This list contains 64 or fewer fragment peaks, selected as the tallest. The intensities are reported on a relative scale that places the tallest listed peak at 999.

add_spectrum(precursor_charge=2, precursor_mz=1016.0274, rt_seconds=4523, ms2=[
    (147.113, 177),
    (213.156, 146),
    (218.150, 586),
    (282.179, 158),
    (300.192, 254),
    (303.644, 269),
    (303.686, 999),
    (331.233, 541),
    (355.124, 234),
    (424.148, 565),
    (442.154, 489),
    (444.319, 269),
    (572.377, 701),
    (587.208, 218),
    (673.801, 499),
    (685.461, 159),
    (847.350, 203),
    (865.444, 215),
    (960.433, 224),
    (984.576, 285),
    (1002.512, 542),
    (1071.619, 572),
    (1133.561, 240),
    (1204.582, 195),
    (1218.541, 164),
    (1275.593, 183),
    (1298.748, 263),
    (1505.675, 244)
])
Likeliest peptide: [Gln->pyro-Glu]-QADGSYKNLSGNQIGAIIAK (99%)
Monoisotopic mass: 2030.0433 Da | Error: -1.5 ppm | Bonds covered: 13 of 19 | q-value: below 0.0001 | Protein match: Phosphoglucomutase (IGS65_002860, A0AAX1K4R5)
Peak annotations: 147.113 [y1+], 218.150 [y2+], 331.233 [y3+], 355.124 [b4+], 424.148 [b5-H2O+], 442.154 [b5+], 444.319 [y4+], 572.377 [y6+], 587.208 [b6-H2O+], 673.801 [b13++], 685.461 [y7+], 847.350 [b8+], 960.433 [b9+], 984.576 [y10+], 1071.619 [y11+], 1218.541 [b12+], 1298.748 [y13+]

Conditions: Derived from Streptococcus mutans serotype C. The sample: material: cytoplasmic membrane; medium: Terleckyj defined medium; genotype: wild type. The digest was prepared with trypsin. Note that the instrument was Q Exactive HF.